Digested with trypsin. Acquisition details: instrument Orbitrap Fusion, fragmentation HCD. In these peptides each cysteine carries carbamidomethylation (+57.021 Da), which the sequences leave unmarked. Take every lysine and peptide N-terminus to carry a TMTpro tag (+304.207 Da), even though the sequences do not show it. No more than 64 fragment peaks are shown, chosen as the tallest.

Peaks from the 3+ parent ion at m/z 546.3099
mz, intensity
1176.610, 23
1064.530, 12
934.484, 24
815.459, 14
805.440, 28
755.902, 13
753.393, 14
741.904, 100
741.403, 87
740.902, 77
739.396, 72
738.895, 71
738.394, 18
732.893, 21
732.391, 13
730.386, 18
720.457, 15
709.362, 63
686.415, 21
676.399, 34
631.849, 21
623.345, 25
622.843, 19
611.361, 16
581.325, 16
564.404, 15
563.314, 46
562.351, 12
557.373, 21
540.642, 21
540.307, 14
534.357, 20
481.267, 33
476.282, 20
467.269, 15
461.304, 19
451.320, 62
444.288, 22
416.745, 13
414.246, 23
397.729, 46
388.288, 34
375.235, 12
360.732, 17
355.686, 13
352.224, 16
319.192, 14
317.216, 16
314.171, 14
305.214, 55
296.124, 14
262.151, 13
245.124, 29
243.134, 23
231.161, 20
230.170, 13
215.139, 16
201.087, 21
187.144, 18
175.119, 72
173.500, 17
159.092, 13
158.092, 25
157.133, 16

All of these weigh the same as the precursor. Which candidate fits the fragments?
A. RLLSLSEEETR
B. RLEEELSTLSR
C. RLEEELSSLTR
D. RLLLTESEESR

B
Looking at matched b and y ions, we get 3 for A, 15 for B, 12 for C and 5 for D.

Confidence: 99%
Assigned peaks: 175.119 y1 | 262.151 y2 | 375.235 y3 | 476.282 y4 | 563.314 y5 | 676.399 y6 | 805.440 y7 | 934.484 y8 | 1176.610 y10 | 231.161 b1 2+ | 352.224 b3 2+ | 416.745 b4 2+ | 481.267 b5 2+ | 581.325 b7 2+ | 631.849 b8 2+ | 158.092 y1-NH3 | 245.124 y2-NH3 | 557.373 b2-NH3 | 686.415 b3-NH3 | 815.459 b4-NH3 | 622.843 b8-H2O 2+ | 540.307 precursor-H2O 3+ | 305.214 cleaved tag | 540.642 precursor-H2O 3+ isotope | 623.345 b8-H2O 2+ isotope